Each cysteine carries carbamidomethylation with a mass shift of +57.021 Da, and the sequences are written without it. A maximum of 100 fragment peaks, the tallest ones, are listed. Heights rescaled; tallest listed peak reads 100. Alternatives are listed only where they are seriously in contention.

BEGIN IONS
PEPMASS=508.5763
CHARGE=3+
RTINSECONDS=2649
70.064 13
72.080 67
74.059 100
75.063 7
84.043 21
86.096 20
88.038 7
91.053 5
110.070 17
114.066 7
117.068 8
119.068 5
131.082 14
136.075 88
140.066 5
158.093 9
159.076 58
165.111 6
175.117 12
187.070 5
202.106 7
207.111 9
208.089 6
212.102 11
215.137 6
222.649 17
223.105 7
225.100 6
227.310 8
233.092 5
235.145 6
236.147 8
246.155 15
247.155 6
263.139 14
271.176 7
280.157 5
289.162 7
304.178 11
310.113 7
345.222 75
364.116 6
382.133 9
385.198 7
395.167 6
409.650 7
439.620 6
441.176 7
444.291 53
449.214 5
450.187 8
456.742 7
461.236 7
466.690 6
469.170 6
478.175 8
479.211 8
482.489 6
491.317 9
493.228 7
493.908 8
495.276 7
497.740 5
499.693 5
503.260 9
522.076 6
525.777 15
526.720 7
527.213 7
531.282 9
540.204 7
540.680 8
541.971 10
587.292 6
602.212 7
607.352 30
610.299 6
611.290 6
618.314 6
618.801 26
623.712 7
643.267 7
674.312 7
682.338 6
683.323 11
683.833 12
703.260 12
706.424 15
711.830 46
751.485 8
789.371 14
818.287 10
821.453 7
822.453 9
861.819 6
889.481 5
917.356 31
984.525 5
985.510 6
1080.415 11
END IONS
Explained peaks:
175.117  y1+
246.155  y2+
345.222  y3+
444.291  y4+
222.649  y4++
607.352  y5+
304.178  y5++
706.424  y6+
821.453  y7+
984.525  y8+
618.801  y10++
683.323  y11++
711.830  y12++
159.076  b2+
540.204  b5+
703.260  b6+
818.287  b7+
409.650  b7++
917.356  b8+
1080.415  b9+
158.093  y1-NH3+
674.312  y11-H2O++
74.059  a1+
131.082  a2+
187.070  internal GE
235.145  internal VY-CO
263.139  internal VY
382.133  internal EN(deam)H
72.080  V immonium
84.043  E-H2O immonium
88.038  D immonium
110.070  H immonium
136.075  Y immonium
75.063  a1+ isotope
Putative IDs:
  TGEN(deam)HYDVYVVAR, highly likely
Formula: C67H98N18O23; Monoisotopic mass: 1522.7052 Da; Precursor mass error: +1.2 ppm; Share of listed intensity explained: 63%; Backbone bonds with an ion: 11 of 12; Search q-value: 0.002; Protein match: Cytochrome C oxidase subunit II (cbaB, I3R352); Location: 63-75; Observed mass: 1522.707 Da; Order taken from the database: N4-H5

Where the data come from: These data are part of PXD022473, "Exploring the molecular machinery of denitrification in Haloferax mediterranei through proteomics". Species: Haloferax mediterranei ATCC 33500. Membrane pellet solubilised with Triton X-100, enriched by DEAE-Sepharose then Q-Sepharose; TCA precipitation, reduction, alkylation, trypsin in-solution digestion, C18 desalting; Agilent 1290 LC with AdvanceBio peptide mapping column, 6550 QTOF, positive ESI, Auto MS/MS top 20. Sample details: strain: R-4 (ATCC 33500); material: membrane fraction (detergent micelles); genotype: wild type; treatment: anaerobic with 50 mM nitrate (denitrifying); time: 6 days anaerobic incubation; medium: 20% salt water with 0.5% yeast extract; extract: Triton X-100 solubilised membrane proteins; method: reversed-phase peptide LC, positive ESI QTOF, Auto MS/MS. Enzyme: trypsin. Fragmentation was done with CID.